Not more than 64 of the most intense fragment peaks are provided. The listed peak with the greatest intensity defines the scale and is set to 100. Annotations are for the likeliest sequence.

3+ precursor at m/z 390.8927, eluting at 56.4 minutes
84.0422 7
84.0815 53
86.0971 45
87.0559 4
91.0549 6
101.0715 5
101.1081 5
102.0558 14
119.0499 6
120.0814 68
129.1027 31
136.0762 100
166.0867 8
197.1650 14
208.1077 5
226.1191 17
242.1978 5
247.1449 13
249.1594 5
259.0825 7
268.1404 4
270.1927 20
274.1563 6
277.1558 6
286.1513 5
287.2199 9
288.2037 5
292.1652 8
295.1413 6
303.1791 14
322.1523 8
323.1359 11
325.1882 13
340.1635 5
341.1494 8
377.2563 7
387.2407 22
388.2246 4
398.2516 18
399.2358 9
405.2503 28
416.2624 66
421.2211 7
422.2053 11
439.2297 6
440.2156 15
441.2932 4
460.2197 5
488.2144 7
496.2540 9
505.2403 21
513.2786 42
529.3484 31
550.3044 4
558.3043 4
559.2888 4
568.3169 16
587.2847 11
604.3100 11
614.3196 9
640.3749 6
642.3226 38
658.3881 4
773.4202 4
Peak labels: 86.0971 = immonium L/I | 101.0715 = immonium Q | 102.0558 = immonium E | 242.1978 = a2 | 270.1927 = b2 | 288.2037 = y2 | 398.2516 = b3 | 399.2358 = y3-NH3 | 416.2624 = y3 | 496.2540 = b4-NH3 | 513.2786 = b4 | 529.3484 = y4 | 640.3749 = y5-H2O | 642.3226 = b5 | 658.3881 = y5 | 773.4202 = y6
Best candidate: RLQDEIQRL (99%)
Mods: none | Mass error: +3.9 ppm | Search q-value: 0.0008 | Taxon: Homo sapiens | Order taken from the database: R1-L2, R8-L9

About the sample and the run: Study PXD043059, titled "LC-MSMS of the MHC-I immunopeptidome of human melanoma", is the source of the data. The sample was prepared from Homo sapiens. Sample details: extract: MHC class I immunoprecipitated peptides. No enzymatic digestion preceded the measurement of these peptides. The instrument in this experiment was orbitrap.